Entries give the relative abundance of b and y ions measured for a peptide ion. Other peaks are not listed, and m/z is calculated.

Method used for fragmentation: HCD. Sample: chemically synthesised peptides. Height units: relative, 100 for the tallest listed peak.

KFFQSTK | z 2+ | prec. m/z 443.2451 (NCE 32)
147.113  24 y1;
248.160  14 y2;
276.171  7 b2;
335.193  38 y3;
463.251  18 y4;
610.320  75 y5;
739.377  7 b6;
757.388  100 y6

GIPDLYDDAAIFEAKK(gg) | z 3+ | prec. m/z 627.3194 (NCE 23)
171.113  12 b2;
368.703  12 y5²⁺;
389.251  2 y2;
425.245  9 y6²⁺;
460.288  8 y3;
460.764  2 y7²⁺;
589.330  14 y4;
692.841  3 y11²⁺;
736.399  33 y5;
749.383  5 y12²⁺;
806.896  3 y13²⁺;
849.483  6 y6;
855.423  100 y14²⁺;
920.520  3 y7

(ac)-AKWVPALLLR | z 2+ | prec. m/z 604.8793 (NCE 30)
175.119  3 y1;
242.150  9 b2;
341.734  3 y6²⁺;
401.287  1 y3;
428.229  21 b3;
527.298  29 b4;
548.355  12 y9²⁺;
585.408  1 y5;
682.461  100 y6;
781.529  37 y7;
967.609  33 y8

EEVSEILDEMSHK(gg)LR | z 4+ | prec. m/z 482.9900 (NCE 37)
175.119  29 y1;
259.092  46 b2;
288.203  31 y2;
334.204  31 y4²⁺;
358.161  37 b3;
377.720  36 y5²⁺;
443.240  32 y6²⁺;
445.193  8 b4;
507.761  20 y7²⁺;
530.341  59 y3;
565.275  89 y8²⁺;
574.235  17 b5;
621.817  47 y9²⁺;
667.400  72 y4;
687.320  4 b6;
754.432  100 y5;
885.472  40 y6;
1014.515  17 y7;
1129.542  17 y8

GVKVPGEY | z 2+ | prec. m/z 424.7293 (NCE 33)
157.097  9 b2;
182.081  100 y1;
285.192  10 b3;
311.124  2 y2;
368.145  5 y3;
384.261  49 b4;
396.219  2 y7²⁺;
465.198  74 y4;
481.313  3 b5;
538.335  12 b6;
564.266  4 y5;
667.377  10 b7;
692.361  13 y6

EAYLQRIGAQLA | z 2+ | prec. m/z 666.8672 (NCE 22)
201.087  19 b2;
203.139  45 y2;
331.198  16 y3;
364.150  34 b3;
402.235  9 y4;
428.754  1 y8²⁺;
459.256  12 y5;
477.234  12 b4;
485.296  5 y9²⁺;
501.772  8 b9²⁺;
565.801  100 b10²⁺;
566.827  22 y10²⁺;
572.340  16 y6;
602.346  2 y11²⁺;
605.293  7 b5;
622.343  68 b11²⁺;
728.441  24 y7;
761.394  15 b6;
856.500  38 y8;
874.478  25 b7;
931.500  11 b8;
969.584  19 y9;
1002.537  15 b9;
1130.595  25 b10;
1132.647  8 y10

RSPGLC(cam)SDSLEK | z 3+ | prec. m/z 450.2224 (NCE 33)
147.113  12 y1;
244.140  6 b2;
256.153  1 b5²⁺;
276.155  10 y2;
389.239  5 y3;
398.215  100 b4;
419.684  4 y7²⁺;
476.271  14 y4;
511.299  48 b5;
591.298  10 y5;
671.329  4 b6;
678.330  32 y6;
838.361  17 y7

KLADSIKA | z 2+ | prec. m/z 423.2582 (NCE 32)
218.150  100 y2;
242.186  27 b2;
313.223  14 b3;
331.234  14 y3;
418.266  18 y4;
428.250  23 b4;
515.282  32 b5;
533.293  18 y5;
604.330  77 y6;
628.366  77 b6;
717.414  55 y7

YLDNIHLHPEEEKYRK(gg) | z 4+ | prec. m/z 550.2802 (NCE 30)
261.156  2 y1;
277.155  10 b2;
354.711  2 y4²⁺;
392.182  2 b3;
398.203  1 y8³⁺;
417.257  2 y2;
419.233  4 y5²⁺;
483.754  3 y6²⁺;
503.759  1 b8²⁺;
527.271  10 y11³⁺;
548.275  2 y7²⁺;
564.965  5 y12³⁺;
580.320  7 y3;
596.801  38 y8²⁺;
602.980  13 y13³⁺;
641.322  100 y14³⁺;
665.331  18 y9²⁺;
679.017  49 y15³⁺;
708.415  4 y4;
721.873  13 y10²⁺;
756.367  1 b6;
790.402  30 y11²⁺;
837.458  4 y5;
846.944  8 y12²⁺;
903.966  4 y13²⁺;
961.479  4 y14²⁺;
966.500  5 y6;
1192.596  7 y8

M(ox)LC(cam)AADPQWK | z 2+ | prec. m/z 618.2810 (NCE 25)
147.113  8 y1;
261.127  46 b2;
333.192  15 y2;
421.157  38 b3;
461.251  2 y3;
488.221  15 y8²⁺;
492.194  10 b4;
544.763  2 y9²⁺;
558.303  100 y4;
563.232  9 b5;
673.330  22 y5;
678.259  22 b6;
744.367  31 y6;
815.405  48 y7;
903.370  4 b8;
975.435  92 y8;
1088.519  8 y9;
1089.449  3 b9

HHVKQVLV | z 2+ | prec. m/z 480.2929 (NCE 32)
118.086  14 y1;
231.170  72 y2;
251.648  10 b4²⁺;
275.125  100 b2;
315.677  43 b5²⁺;
365.211  95 b6²⁺;
374.194  52 b3;
411.763  33 y7²⁺;
421.753  53 b7²⁺;
502.288  25 b4;
586.392  18 y5;
630.347  27 b5;
685.461  17 y6;
729.415  72 b6;
822.520  26 y7;
842.500  11 b7

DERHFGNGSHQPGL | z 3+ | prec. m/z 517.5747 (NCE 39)
132.102  25 y1;
189.123  13 y2;
245.077  5 b2;
269.622  8 b4²⁺;
286.176  100 y3;
343.156  4 b5²⁺;
371.667  5 b6²⁺;
401.178  31 b3;
405.199  2 y8²⁺;
428.688  8 b7²⁺;
457.199  19 b8²⁺;
500.715  13 b9²⁺;
538.237  53 b4;
569.245  27 b10²⁺;
633.274  17 b11²⁺;
685.305  5 b5;
718.345  3 y13²⁺;
742.327  5 b6;
856.370  4 b7;
866.411  2 y9;
913.391  10 b8;
1000.423  26 b9;
1137.482  7 b10

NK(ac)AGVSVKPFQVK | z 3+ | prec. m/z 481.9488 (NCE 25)
147.113  3 y1;
246.181  2 y2;
285.156  25 b2;
309.684  3 y5²⁺;
356.193  4 b3;
373.732  2 y6²⁺;
466.782  7 y8²⁺;
512.283  2 b5;
516.316  2 y9²⁺;
544.827  33 y10²⁺;
580.345  100 y11²⁺;
599.315  1 b6;
618.361  15 y5;
665.398  11 y12²⁺;
746.456  3 y6;
932.556  2 y8